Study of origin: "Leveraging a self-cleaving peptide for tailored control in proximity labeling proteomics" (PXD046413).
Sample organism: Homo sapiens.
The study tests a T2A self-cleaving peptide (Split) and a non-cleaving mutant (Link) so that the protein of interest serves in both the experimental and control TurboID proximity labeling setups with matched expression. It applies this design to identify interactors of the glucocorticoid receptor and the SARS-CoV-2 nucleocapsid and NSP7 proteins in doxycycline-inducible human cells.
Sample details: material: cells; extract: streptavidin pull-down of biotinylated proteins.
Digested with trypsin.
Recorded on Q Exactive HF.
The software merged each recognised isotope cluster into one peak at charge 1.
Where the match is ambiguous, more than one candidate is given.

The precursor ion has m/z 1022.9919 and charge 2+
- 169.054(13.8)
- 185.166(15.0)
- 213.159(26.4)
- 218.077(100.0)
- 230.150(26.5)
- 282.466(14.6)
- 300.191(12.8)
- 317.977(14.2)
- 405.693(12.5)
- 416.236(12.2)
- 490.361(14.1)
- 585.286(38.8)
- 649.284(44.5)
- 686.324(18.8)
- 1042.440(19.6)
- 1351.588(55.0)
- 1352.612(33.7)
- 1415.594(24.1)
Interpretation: VLSTTKPFEYETPEM[Oxidation]EK
Probability: 90%
Modified residues: oxidation on M15
Chemical formula: C91H141N19O32S
Precursor error: -0.9 ppm
Intensity explained: 36%
Cleavages seen: 5 of 16
Protein: Gamma-interferon-inducible protein 16 (IFI16, Q16666)
Protein positions: 209-225
Species: Homo sapiens
Observed mass: 2043.969 Da
Residues whose order the peaks leave open: V1-L2, T4-K6, P7-E9, Y10-T12, P13-K17
Peak assignments:
185.17 a2
213.16 b2
300.19 b3
585.29 y5-CH4SO
649.28 y5
1042.44 y8
1415.59 y11